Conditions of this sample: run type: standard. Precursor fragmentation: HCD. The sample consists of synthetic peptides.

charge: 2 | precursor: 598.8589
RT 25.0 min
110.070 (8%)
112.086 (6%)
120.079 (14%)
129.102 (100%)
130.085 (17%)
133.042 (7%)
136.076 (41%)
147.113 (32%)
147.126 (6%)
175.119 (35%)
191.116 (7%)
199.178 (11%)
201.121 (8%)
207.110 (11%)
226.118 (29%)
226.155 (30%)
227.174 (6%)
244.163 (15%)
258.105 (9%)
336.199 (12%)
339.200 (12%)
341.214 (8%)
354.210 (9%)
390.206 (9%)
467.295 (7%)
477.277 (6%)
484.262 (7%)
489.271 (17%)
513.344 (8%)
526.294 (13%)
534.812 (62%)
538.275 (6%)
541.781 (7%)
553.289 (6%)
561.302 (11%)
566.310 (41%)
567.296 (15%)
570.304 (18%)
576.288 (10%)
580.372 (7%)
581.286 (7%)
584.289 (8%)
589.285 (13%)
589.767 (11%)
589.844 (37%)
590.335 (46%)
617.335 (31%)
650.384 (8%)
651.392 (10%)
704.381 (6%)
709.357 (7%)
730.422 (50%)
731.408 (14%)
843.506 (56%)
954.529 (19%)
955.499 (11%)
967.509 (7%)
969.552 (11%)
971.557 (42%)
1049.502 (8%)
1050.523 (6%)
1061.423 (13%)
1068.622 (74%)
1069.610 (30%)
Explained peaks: immonium R-NH3 112.086; y(1) 175.119; internal LL-CO 199.178; internal VT 201.121; internal PQ 226.118; b(2) 226.155; internal LL 227.174; b(3)-H2O 336.199; internal PQL 339.200; internal LQV 341.214; b(3) 354.210; y(3) 390.206; b(4) 467.295; y(8)-H2O²⁺ 477.277; y(4) 489.271; y(9)-NH3²⁺ 526.294; y(9)²⁺ 534.812; b(5) 580.372; precursor-H2O²⁺ 589.844; precursor-NH3²⁺ 590.335; y(5) 617.335; y(6) 730.422; y(7) 843.506; y(8)-NH3 954.529; y(8) 971.557; y(9) 1068.622
Match: KPQLLQVTNR
ID confidence: 99%
Mods: none
Formula: C52H93N17O15
Calculated monoisotopic mass: 1195.7037 Da
Precursor mass error: -0.4 ppm
Intensity explained: 53%
Order not fixed by the main ion series: T8-N9